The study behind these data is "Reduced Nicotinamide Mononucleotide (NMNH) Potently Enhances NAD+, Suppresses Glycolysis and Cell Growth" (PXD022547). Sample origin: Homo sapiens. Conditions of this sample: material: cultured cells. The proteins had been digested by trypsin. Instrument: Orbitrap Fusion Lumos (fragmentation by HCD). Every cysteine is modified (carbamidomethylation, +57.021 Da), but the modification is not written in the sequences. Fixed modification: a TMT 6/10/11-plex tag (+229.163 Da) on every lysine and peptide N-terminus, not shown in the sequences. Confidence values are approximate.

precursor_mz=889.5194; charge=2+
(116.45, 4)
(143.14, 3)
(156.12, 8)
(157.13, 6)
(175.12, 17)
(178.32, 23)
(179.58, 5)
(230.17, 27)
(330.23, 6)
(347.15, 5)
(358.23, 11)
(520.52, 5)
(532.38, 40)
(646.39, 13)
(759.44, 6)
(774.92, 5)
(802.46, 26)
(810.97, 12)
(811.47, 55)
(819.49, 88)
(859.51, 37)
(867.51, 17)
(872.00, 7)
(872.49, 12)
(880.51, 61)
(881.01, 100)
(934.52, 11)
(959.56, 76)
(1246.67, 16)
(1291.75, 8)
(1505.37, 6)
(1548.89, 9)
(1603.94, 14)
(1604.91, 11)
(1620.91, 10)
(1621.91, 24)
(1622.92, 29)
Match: QEKDGTEKR [0.98]
Modifications: only the fixed ones
Bonds covered: 6 of 8
From protein: High mobility group protein HMG-I/HMG-Y (HMGA1, P17096)
Protein's organism: Homo sapiens
Precursor neutral mass: 1777.024 Da
Peak identities:
m/z 881.01: parent-NH3^2
m/z 819.49: y5
m/z 959.56: b4
m/z 880.51: parent-H2O^2
m/z 532.38: y2
m/z 230.17: whole tag
m/z 802.46: b8^2
m/z 175.12: y1
m/z 1246.67: b7
m/z 1603.94: b8
m/z 646.39: y7^2
m/z 358.23: b1
m/z 934.52: y6
m/z 330.23: a1